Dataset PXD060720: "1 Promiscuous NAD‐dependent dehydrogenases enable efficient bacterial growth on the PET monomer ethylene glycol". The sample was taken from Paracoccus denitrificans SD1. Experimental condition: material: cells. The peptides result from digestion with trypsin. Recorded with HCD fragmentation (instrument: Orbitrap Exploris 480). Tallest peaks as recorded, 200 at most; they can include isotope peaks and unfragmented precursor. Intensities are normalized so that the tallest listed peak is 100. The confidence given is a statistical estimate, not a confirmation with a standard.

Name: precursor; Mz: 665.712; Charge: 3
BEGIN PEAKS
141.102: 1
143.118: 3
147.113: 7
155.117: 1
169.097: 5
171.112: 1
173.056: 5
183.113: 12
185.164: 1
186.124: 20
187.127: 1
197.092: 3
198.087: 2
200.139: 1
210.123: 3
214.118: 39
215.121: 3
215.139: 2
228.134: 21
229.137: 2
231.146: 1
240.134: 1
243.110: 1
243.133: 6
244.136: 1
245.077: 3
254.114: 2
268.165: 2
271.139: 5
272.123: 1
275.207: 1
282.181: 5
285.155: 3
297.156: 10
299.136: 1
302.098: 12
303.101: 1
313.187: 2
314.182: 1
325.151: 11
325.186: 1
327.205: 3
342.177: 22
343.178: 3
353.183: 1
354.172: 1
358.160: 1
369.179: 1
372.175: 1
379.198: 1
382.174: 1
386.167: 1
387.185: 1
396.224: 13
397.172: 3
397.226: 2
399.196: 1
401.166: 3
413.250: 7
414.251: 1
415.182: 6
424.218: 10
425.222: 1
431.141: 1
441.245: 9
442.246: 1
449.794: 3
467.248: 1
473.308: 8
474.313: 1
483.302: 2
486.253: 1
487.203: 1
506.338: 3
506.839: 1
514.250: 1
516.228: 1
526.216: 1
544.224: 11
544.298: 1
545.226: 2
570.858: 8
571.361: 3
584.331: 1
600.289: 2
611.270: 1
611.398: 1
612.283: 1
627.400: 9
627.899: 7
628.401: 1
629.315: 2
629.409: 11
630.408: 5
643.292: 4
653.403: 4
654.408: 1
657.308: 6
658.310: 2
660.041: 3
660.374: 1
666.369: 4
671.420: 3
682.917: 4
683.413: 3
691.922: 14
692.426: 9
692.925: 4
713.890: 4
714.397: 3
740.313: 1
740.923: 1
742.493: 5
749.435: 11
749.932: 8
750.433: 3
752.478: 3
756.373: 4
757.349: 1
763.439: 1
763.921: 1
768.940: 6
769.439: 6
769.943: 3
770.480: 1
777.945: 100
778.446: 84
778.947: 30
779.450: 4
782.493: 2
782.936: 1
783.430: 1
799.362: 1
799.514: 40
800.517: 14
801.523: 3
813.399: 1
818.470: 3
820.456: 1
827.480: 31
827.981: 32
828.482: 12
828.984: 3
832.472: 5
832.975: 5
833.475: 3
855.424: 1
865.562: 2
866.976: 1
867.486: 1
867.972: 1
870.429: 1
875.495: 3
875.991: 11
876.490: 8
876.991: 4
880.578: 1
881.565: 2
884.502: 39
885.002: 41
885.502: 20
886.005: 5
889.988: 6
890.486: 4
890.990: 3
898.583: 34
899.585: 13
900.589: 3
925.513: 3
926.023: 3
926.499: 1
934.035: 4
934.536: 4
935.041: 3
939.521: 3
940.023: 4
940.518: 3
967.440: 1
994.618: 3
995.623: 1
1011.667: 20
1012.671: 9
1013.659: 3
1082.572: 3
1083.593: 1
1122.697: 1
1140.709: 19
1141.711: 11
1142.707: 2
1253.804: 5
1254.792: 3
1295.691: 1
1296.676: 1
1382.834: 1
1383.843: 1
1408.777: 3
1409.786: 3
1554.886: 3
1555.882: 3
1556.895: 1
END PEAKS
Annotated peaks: 147.113 y1, 275.207 y2, 473.308 y4, 629.409 y5, 742.493 y6, 799.514 y7, 898.583 y8, 449.794 y8(2+), 1011.667 y9, 506.338 y9(2+), 1140.709 y10, 570.858 y10(2+), 1253.804 y11, 627.400 y11(2+), 1382.834 y12, 691.922 y12(2+), 749.435 y13(2+), 1554.886 y14, 777.945 y14(2+), 827.480 y15(2+), 884.502 y16(2+), 934.035 y17(2+), 228.134 b3, 342.177 b4, 441.245 b5, 855.424 b9, 611.398 y5-H2O, 782.493 y7-NH3, 880.578 y8-H2O, 1122.697 y10-H2O, 682.917 y12-H2O(2+), 740.923 y13-NH3(2+), 768.940 y14-H2O(2+), 818.470 y15-H2O(2+), 875.495 y16-H2O(2+), 875.991 y16-NH3(2+), 210.123 b3-H2O, 325.151 b4-NH3, 424.218 b5-NH3, 967.440 b10-NH3, 200.139 a3, 314.182 a4, 413.250 a5, 660.041 p-NH3(3+), 143.118 int AV-CO, 171.112 int AV, 173.056 int GD, 186.124 int VN-CO, 214.118 int VN, 215.139 int EL-CO, 243.133 int EL, 245.077 int DE, 271.139 int NVG, 272.123 int VGD, 285.155 int AVN, 302.098 int GDE, 313.187 int VNV, 327.205 int PTK, 358.160 int DEL, 372.175 int ELE, 386.167 int NVGD, 401.166 int VGDE, 415.182 int GDEL, 483.302 int RPTK, 487.203 int DELE, 187.127 int VN-CO+i, 215.121 int VN+i, 229.137 b3+i, 244.136 int EL+i, 303.101 int GDE+i, 343.178 b4+i, 414.251 a5+i, 425.222 b5-NH3+i, 442.246 b5+i, 474.313 y4+i, 506.839 y9(2+)+i, 571.361 y10(2+)+i, 627.899 y11(2+)+i, 628.401 y11(2+)+2i, 630.408 y5+i, 660.374 p-NH3(3+)+i, 683.413 y12-H2O(2+)+i, 692.426 y12(2+)+i, 692.925 y12(2+)+2i, 749.932 y13(2+)+i, 750.433 y13(2+)+2i, 769.439 y14-H2O(2+)+i, 769.943 y14-H2O(2+)+2i, 778.446 y14(2+)+i, 778.947 y14(2+)+2i, 779.450 y14(2+)+3i, 800.517 y7+i, 801.523 y7+2i, 827.981 y15(2+)+i, 828.482 y15(2+)+2i, 828.984 y15(2+)+3i, 876.490 y16-NH3(2+)+i, 876.991 y16-NH3(2+)+2i, 885.002 y16(2+)+i, 885.502 y16(2+)+2i, 886.005 y16(2+)+3i, 899.585 y8+i, 900.589 y8+2i, 934.536 y17(2+)+i, 935.041 y17(2+)+2i, 1012.671 y9+i, 1141.711 y10+i, 1142.707 y10+2i, 1383.843 y12+i, 1555.882 y14+i, 1556.895 y14+2i
What it could be:
#1 GAVNVGDELEIVGIRPTKK [secure]
PTMs: none; Bonds covered: 16 of 18; Observed mass: 1994.114 Da; Order not fixed by the main ion series: G1-A2, P16-T17